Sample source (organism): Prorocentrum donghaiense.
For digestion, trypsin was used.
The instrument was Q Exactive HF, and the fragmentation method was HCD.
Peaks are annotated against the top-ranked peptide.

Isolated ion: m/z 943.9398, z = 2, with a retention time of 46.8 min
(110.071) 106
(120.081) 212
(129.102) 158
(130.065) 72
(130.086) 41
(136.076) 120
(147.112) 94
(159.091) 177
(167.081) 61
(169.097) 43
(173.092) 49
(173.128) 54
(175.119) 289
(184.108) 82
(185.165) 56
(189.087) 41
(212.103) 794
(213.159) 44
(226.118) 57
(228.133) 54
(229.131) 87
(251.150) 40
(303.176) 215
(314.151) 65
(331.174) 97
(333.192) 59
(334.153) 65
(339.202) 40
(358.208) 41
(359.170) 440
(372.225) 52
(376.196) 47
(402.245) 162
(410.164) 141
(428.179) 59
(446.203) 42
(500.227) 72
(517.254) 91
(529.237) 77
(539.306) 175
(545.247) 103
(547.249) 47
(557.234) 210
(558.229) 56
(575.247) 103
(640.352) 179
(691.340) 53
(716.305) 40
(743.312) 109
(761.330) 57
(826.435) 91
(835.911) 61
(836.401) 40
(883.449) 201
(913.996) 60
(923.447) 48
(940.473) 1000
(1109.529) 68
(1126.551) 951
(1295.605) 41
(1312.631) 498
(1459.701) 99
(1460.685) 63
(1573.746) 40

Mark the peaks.
| m/z | ion |
|---|---|
| 110.071 | Imm-H |
| 120.081 | Imm-F |
| 159.091 | Imm-W |
| 175.119 | y1+ |
| 184.108 | internal PN-CO |
| 189.087 | a2+ |
| 212.103 | internal PN |
| 228.133 | internal VQ |
| 303.176 | y2+ |
| 334.153 | internal FW |
| 359.170 | internal PNF |
| 402.245 | y3+ |
| 410.164 | b4-H2O+ |
| 428.179 | b4+ |
| 446.203 | internal SPNF |
| 539.306 | y4+ |
| 545.247 | internal PNFW |
| 547.249 | a5+ |
| 557.234 | b5-H2O+ |
| 558.229 | b5-NH3+ |
| 575.247 | b5+ |
| 640.352 | y5+ |
| 743.312 | b12++ |
| 761.330 | b6+ |
| 826.435 | y6+ |
| 835.911 | y13++ |
| 883.449 | y7+ |
| 923.447 | y8-NH3+ |
| 940.473 | y8+ |
| 1109.529 | y9-NH3+ |
| 1126.551 | y9+ |
| 1295.605 | y10-NH3+ |
| 1312.631 | y10+ |
| 1459.701 | y11+ |
| 1573.746 | y12+ |

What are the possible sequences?
ESPNFWWGGWTHVQR 0.99

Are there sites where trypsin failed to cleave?
No missed cleavages.

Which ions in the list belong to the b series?
b4, b5, b6 and b12.

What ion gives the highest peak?
m/z 940.473, ion y8+, the last 8 residues (GGWTHVQR), charge 1+.